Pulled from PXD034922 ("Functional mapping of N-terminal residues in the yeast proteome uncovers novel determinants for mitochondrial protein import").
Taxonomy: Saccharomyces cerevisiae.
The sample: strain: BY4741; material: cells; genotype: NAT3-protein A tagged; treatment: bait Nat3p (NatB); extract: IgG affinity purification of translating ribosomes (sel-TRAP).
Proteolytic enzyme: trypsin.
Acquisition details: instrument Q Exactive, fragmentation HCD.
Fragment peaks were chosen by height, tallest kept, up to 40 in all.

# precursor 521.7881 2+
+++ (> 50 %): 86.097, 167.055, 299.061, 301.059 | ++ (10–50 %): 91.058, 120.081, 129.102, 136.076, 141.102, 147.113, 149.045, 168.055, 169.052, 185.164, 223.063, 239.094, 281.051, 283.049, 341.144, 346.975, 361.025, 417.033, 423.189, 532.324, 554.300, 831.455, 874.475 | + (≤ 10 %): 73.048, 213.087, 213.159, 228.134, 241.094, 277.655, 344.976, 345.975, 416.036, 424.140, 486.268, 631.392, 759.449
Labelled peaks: 532.324 [y4]; 631.392 [y5]; 759.449 [y6]; 874.475 [y7]; 486.268 [y8^2+]; 141.102 [a2]; 341.144 [internal PDQ]; 86.097 [Imm-L/I]; 120.081 [Imm-F]
Candidate: APDQVPLFR
Probability correct: 0.99
Modifications: none; Theoretical neutral mass: 1041.5607 Da; Explained intensity: 24%; Bond coverage: 5 of 8; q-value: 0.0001; Measured neutral mass: 1041.562 Da